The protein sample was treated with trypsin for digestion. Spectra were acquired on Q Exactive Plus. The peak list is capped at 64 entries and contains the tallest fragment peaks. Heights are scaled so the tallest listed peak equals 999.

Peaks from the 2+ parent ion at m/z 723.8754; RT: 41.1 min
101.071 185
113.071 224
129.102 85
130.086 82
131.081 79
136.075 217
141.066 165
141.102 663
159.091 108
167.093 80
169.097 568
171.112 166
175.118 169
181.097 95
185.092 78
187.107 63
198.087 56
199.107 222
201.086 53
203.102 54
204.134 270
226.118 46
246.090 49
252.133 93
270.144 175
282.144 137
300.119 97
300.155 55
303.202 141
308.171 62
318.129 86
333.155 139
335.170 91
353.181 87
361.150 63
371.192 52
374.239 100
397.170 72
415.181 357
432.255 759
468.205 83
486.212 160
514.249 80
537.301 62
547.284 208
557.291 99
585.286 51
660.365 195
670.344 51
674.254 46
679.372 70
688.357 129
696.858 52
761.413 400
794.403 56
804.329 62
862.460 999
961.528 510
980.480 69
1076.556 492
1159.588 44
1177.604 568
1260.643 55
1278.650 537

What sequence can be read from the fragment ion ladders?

The 2+ precursor ion, m/z 723.8754, has neutral mass 1445.736 Da.

Starting from water plus a proton (19.018), the y series reads from the C-terminus:
y1 175.118: +156.100 = R
y ion 432.255: +257.137 = a gap (could be E + K, or R + T, in either order)
y ion 547.284: +115.029 = D
y ion 660.365: +113.081 = L/I
y ion 761.413: +101.048 = T
y ion 862.460: +101.047 = T
y ion 961.528: +99.068 = V
y ion 1076.556: +115.028 = D
y ion 1177.604: +101.048 = T
y ion 1278.650: +101.046 = T
Step from the final y ion to the whole peptide (MH+): 168.09 = a gap (could be A + P, in either order)

b ions, from the N-terminus, starting at a proton (1.007):
b2 169.097: +168.090 = a gap (could be A + P, in either order)
b3 270.144: +101.047 = T
b4 371.192: +101.048 = T
b6 585.286: +214.094 = a gap (could be D + V, in either order)

Sequence with mass gaps: [168.090 Da]TTDVTTLD[257.137 Da]R. L is written for L/I.

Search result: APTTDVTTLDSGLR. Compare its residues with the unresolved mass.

Gap 168.090 -> AP (168.090)
Gap 257.137 -> SGL (257.138)
The peptide's calculated mass is 1445.736 Da.

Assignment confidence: 0.99
Annotation:
- a2, 141.102
- b2, 169.097
- int. GL, 171.112
- y1, 175.118
- int. PT-H2O, 181.097
- int. TT-H2O, 185.092
- int. PT, 199.107
- int. TT, 203.102
- b3-H2O, 252.133
- b3, 270.144
- int. PTT-H2O, 282.144
- int. TTD-H2O, 300.119
- int. PTT, 300.155
- int. TTD, 318.129
- b4-H2O, 353.181
- b4, 371.192
- int. PTTD, 415.181
- y4, 432.255
- b5-H2O, 468.205
- int. PTTDV, 514.249
- y5, 547.284
- a6, 557.291
- b6, 585.286
- y6, 660.365
- y13++, 688.357
- y7, 761.413
- y8, 862.460
- y9, 961.528
- y10, 1076.556
- y11-H2O, 1159.588
- y11, 1177.604
- y12-H2O, 1260.643
- y12, 1278.650